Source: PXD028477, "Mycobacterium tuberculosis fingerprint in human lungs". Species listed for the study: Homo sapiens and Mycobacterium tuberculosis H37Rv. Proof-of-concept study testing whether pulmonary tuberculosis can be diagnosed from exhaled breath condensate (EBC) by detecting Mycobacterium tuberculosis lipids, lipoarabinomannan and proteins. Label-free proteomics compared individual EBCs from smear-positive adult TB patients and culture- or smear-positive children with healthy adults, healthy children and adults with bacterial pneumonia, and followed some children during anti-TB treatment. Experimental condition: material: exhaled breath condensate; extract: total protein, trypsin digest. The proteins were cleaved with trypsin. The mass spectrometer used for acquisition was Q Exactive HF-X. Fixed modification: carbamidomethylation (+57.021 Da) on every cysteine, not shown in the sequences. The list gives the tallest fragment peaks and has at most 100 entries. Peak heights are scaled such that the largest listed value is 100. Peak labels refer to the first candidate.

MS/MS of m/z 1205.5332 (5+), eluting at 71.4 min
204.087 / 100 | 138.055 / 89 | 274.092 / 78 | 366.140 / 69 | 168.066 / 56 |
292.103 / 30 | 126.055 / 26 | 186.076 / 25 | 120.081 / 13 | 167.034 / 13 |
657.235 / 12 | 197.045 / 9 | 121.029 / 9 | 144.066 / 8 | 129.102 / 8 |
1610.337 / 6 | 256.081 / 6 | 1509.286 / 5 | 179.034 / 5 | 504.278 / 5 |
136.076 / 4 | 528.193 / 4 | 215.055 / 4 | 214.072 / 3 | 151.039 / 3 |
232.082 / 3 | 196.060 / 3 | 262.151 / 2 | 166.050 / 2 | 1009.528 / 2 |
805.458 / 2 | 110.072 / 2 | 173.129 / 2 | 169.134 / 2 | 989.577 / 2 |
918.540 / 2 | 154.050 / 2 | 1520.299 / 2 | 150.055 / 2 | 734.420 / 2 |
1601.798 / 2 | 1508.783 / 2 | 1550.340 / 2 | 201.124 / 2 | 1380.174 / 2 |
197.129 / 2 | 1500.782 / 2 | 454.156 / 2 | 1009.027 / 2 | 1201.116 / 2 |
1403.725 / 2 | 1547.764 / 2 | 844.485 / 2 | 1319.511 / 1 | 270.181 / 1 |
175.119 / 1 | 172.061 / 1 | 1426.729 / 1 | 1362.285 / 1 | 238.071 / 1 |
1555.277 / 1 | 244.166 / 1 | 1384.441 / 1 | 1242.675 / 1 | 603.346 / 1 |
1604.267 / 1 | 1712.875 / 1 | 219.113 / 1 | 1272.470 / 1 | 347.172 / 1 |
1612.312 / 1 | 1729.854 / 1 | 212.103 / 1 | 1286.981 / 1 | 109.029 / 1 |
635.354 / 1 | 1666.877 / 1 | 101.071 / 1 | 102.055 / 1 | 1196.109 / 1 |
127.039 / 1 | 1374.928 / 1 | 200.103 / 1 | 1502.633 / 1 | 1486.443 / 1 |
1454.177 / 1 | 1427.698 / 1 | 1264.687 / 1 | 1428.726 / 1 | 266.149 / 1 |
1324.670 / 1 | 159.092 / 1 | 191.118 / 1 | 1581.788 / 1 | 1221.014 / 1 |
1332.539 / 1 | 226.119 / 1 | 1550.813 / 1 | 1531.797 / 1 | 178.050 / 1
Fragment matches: y1 = 175.119, y2 = 262.151, y4 = 504.278, y5 = 603.346, y7 = 844.485, y11 = 1264.687, b6 = 635.354, b7 = 734.420, b8 = 805.458, b9 = 918.540, b10 = 989.577, ox HexNAc fragment = 138.055, ox HexNAc fragment = 144.066, ox HexNAc-2H2O = 168.066, ox HexNAc-H2O = 186.076, ox HexNAc = 204.087, ox NeuAc-H2O = 274.092, ox NeuAc = 292.103, ox HexHexNAc = 366.140, ox Hex2HexNAc = 528.193, ox HexHexNAcNeuAc = 657.235, Y0++ = 1508.783, Y1++ = 1610.337, IS-CO internal = 173.129, IS internal = 201.124, imm. Q = 101.071, imm. E = 102.055, imm. H = 110.072, imm. F = 120.081, imm. Y = 136.076, Y0++ isotope = 1509.286
Best candidate: VVHAVEVALATFNAESNGSYLQLVEISR, glycosylated (about 3007 Da of glycan, composition uncertain), 90%